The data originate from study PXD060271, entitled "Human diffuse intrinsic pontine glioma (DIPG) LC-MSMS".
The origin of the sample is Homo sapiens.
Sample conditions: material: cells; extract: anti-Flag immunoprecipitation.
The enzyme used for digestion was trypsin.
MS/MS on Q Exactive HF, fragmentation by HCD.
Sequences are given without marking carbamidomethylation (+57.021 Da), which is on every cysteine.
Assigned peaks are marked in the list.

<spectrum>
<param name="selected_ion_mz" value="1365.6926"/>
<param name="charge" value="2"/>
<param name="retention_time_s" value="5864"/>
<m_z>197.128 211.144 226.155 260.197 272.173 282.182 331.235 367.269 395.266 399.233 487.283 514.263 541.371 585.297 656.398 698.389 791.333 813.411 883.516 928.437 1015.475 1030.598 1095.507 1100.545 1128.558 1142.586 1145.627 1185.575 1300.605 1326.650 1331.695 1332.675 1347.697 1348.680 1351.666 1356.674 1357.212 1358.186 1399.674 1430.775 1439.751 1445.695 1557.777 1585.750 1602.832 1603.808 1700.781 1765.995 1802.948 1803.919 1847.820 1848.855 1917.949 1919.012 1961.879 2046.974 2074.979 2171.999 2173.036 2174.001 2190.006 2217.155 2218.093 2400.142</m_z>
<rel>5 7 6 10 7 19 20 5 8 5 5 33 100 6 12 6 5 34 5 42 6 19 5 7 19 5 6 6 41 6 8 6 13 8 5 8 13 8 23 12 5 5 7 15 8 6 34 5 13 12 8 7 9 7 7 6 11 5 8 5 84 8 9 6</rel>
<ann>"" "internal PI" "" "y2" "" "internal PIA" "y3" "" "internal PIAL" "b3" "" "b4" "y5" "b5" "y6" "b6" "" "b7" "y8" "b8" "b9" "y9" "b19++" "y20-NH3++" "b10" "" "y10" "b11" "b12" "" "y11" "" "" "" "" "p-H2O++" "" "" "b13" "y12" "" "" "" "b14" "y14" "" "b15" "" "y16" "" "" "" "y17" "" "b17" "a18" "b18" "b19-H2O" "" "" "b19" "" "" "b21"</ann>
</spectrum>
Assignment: RIEDALDDSIGDVWDFNLDPIALK (prob. 99%)
Calculated mass: 2729.3548 Da
Bonds covered: 19 of 23
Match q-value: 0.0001
Protein: WASH complex subunit 4 (WASHC4, Q2M389)
Residues: 44-67
Taxon: Homo sapiens
Precursor neutral mass: 2729.371 Da